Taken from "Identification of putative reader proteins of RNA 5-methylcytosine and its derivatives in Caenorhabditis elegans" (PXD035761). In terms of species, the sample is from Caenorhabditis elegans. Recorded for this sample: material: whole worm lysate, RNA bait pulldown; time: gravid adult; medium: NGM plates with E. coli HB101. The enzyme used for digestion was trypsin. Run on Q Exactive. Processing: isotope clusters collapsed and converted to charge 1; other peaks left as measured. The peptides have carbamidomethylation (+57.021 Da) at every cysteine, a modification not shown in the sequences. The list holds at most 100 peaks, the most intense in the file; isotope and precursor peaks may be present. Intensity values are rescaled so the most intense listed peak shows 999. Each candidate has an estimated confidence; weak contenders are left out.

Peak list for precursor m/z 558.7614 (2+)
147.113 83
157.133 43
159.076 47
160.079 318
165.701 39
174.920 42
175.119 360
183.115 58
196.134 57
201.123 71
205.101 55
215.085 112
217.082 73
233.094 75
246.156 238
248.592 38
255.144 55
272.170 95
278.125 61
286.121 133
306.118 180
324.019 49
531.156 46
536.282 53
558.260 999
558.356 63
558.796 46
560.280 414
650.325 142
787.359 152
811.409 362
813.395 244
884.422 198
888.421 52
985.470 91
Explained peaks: 175.119 is y1; 272.170 is y2; 536.282 is y4; 650.325 is y5; 813.395 is y6; 884.422 is y7; 985.470 is y8; 233.094 is b2; 255.144 is y2-NH3; 215.085 is b2-H2O; 286.121 is b3-H2O; 205.101 is a2
Leading candidate: MTAYNYTPR, high, 99%
PTMs: none | Monoisotopic mass: 1115.5070 Da | Intensity explained: 31% | Bonds covered: 7 of 8 | Protein match: AP-1 complex subunit gamma (apg-1, Q8WQB3) | Location: 746-754 | Species: Caenorhabditis elegans | Neutral mass: 1115.508 Da | Order not fixed by the main ion series: Y6-T7